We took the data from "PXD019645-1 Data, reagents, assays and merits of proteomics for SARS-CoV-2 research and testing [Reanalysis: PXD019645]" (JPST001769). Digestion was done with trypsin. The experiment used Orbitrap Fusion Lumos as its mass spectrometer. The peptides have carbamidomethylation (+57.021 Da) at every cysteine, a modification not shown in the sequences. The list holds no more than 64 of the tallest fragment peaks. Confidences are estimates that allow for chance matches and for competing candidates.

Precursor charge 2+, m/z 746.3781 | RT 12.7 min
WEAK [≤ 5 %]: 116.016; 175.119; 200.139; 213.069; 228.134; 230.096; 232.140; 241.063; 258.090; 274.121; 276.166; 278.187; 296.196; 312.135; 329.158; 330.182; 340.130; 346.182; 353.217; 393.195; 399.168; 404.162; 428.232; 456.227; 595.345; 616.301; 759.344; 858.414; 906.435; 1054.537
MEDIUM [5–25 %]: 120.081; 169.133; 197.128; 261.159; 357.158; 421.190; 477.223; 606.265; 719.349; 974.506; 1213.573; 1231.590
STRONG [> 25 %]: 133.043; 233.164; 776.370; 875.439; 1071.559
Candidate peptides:
- FICPVVGLEMNGR (very strong)
Modifications: only the fixed ones
Explained intensity: 95%
Cleavages seen: 11 of 12
Ions assigned:
m/z 120.081: immonium F
m/z 133.043: immonium C(cam)
m/z 169.133: int(PV-CO)
m/z 175.119: y(1)
m/z 197.128: int(PV)
m/z 230.096: int(CP-CO)
m/z 232.140: y(2)
m/z 233.164: a(2)
m/z 258.090: int(CP)
m/z 261.159: b(2)
m/z 274.121: int(IC)
m/z 296.196: int(PVV)
m/z 329.158: y(3)-NH3
m/z 346.182: y(3)
m/z 353.217: int(PVVG)
m/z 357.158: int(CPV)
m/z 393.195: a(3)
m/z 421.190: b(3)
m/z 456.227: int(CPVV)
m/z 477.223: y(4)
m/z 595.345: int(PVVGLE)
m/z 606.265: y(5)
m/z 616.301: y(11)^2+
m/z 719.349: y(6)
m/z 759.344: y(7)-NH3
m/z 776.370: y(7)
m/z 858.414: y(8)-NH3
m/z 875.439: y(8)
m/z 974.506: y(9)
m/z 1054.537: y(10)-NH3
m/z 1071.559: y(10)
m/z 1213.573: y(11)-H2O
m/z 1231.590: y(11)